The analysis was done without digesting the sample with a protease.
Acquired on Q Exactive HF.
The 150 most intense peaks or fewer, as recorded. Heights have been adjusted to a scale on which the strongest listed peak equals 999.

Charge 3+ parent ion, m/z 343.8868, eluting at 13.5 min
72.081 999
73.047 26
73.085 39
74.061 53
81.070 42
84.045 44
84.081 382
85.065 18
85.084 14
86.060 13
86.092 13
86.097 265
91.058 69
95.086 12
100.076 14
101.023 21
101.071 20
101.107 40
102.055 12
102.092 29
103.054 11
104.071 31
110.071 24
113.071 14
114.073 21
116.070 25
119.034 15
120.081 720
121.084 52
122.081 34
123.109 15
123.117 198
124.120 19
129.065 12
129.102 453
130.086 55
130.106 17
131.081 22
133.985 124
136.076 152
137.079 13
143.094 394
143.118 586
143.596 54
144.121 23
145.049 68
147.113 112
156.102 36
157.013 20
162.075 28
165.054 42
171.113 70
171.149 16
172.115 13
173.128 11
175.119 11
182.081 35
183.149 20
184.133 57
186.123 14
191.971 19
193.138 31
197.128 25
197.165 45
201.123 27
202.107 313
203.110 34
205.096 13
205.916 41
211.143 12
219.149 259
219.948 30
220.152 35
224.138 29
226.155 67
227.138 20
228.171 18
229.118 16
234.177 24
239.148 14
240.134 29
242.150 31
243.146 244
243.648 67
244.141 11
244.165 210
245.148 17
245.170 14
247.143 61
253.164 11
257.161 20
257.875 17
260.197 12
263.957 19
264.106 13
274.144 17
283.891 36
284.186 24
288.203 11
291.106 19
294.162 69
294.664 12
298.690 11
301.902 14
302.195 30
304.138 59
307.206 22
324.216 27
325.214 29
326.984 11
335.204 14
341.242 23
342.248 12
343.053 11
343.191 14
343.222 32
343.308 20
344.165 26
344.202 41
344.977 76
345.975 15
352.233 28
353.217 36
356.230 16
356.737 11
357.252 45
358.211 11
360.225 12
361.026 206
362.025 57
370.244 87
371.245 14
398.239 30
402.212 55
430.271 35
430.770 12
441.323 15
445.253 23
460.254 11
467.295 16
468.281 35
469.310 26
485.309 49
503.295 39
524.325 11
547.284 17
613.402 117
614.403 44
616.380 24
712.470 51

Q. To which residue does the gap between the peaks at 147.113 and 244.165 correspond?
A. The gap amounts to 97.052; the matching residue is proline (P) at residue mass 97.053.

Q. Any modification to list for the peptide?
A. None.

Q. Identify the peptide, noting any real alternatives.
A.
* AVFVKQLPK | confident, 99%

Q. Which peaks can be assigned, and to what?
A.
* 72.081 = V immonium
* 120.081 = F immonium
* 143.118 = a2
* 129.102 = y1-H2O
* 84.081 = K-NH3 immonium
* 86.097 = L/I immonium
* 219.149 = internal VF-CO
* 244.165 = y2
* 613.402 = y5
* 147.113 = y1
* 370.244 = internal KQL
* 171.113 = b2
* 226.155 = y2-H2O
* 247.143 = internal VF
* 130.086 = y1-NH3
* 74.061 = y1^2
* 121.084 = F immonium isotope
* 712.470 = y6
* 485.309 = y4
* 357.252 = y3
* 614.403 = y5 isotope
* 84.045 = Q-NH3 immonium
* 101.107 = K immonium
* 73.085 = V immonium isotope
* 503.295 = internal FVKQ
* 220.152 = internal VF-CO isotope
* 430.271 = y7^2
* 468.281 = y4-NH3
* 242.150 = internal QL
* 469.310 = internal VKQL
* 144.121 = a2 isotope
* 307.206 = y5^2
* 114.073 = y2-NH3^2
* 183.149 = internal LP-CO
* 101.071 = Q immonium
* 257.161 = internal KQ
* 227.138 = y2-NH3
* 228.171 = internal VK
* 130.106 = y1-H2O isotope
* 467.295 = y4-H2O
* 356.230 = internal VKQ
* 245.170 = y2 isotope
* 85.084 = K-NH3 immonium isotope
* 371.245 = internal KQL isotope
* 172.115 = b2 isotope
* 211.143 = internal LP
* 430.770 = y7^2 isotope
* 298.690 = y5-NH3^2
* 356.737 = y6^2

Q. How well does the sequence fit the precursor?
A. Since the calculated m/z is 343.8867, the error works out to +0.3 ppm.